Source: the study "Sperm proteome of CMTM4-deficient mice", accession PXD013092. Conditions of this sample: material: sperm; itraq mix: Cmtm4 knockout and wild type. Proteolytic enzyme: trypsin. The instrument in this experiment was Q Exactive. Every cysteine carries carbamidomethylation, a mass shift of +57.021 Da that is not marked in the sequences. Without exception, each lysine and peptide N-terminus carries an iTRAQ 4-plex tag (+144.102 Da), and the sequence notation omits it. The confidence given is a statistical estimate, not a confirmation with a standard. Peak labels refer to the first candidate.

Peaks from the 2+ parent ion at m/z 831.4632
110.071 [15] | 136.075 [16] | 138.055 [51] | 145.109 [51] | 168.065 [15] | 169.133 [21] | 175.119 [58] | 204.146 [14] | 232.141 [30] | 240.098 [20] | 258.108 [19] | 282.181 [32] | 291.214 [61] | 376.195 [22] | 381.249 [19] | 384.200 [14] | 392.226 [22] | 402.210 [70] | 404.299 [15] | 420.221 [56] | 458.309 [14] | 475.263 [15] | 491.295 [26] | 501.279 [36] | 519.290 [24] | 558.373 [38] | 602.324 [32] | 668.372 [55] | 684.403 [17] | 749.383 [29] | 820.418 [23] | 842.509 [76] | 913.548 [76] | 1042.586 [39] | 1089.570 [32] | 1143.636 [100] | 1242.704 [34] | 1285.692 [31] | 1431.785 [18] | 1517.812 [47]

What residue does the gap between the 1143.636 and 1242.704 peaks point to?
It works out to 99.068, which fits valine (V) (residue mass 99.068).

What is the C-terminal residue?
R, arginine.

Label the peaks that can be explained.
175.119 y1 +R | 842.509 y8 | 913.548 y9 +A | 1042.586 y10 +E | 1143.636 y11 +T | 1242.704 y12 +V | 232.141 b1 +S | 420.221 b3 +ST | 519.290 b4 +V | 749.383 b6 +TE | 820.418 b7 +A | 402.210 b3-H2O | 501.279 b4-H2O | 602.324 b5-H2O | 204.146 a1 | 392.226 a3 | 491.295 a4 | 282.181 internal API | 381.249 internal PIAV | 145.109 cleaved tag

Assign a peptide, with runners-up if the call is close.
SSTVTEAPIAVVTSR (0.99)

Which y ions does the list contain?
y1, y8, y9, y10, y11 and y12.

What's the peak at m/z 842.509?
For m/z 842.509, the assignment is y8: the last 8 residues (PIAVVTSR), charge 1+.

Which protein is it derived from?
Serine/threonine-protein kinase Nek9 (Nek9, Q8K1R7), residues 331 to 345.